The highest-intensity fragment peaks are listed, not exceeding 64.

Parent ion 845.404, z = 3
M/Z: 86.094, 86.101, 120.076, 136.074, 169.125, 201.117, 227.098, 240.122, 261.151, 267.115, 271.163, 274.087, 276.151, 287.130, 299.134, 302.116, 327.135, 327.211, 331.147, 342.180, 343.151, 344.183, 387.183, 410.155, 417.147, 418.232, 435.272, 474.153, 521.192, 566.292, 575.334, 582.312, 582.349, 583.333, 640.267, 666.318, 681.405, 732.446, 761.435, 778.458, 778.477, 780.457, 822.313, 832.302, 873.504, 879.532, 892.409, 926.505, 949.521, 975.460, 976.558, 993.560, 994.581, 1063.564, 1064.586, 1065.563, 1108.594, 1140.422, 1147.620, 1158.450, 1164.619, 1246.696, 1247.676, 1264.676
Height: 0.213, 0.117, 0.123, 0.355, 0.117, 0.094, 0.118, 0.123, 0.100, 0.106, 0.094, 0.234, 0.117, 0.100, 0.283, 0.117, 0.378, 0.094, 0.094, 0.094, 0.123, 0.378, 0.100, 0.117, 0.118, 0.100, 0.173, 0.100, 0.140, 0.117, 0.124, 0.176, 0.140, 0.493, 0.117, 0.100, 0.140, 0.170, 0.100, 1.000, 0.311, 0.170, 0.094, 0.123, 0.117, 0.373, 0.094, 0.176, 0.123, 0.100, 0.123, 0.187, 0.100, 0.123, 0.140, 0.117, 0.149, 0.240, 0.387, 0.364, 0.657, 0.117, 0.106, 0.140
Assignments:
  86.094 imm. L/I
  136.074 imm. Y
  299.134 a2
  327.135 b2
  435.272 y3
  582.349 y4
  681.405 y5
  761.435 y6-NH3
  778.458 y6
  993.560 y8
  1140.422 b9-H2O
  1158.450 b9
  1164.619 y10
Interpretation: YYTEEGNWDLVGNNTPVFFIR
Confidence in the match: strong, 90%
Elemental formula: C118H164N28O35
Theoretical neutral mass: 2533.1914 Da
Intensity explained: 36%
Cleavages seen: 8 of 20
From protein: Catalase (katA, P77872)
Position in protein: 117-137
Measured neutral mass: 2533.190 Da
Order not fixed by the main ion series: T3-D9, L10-V11, G12-N13, N14-T15, F19-R21

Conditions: Experimental condition: organism: Helicobacter pylori. The proteins underwent trypsin digestion.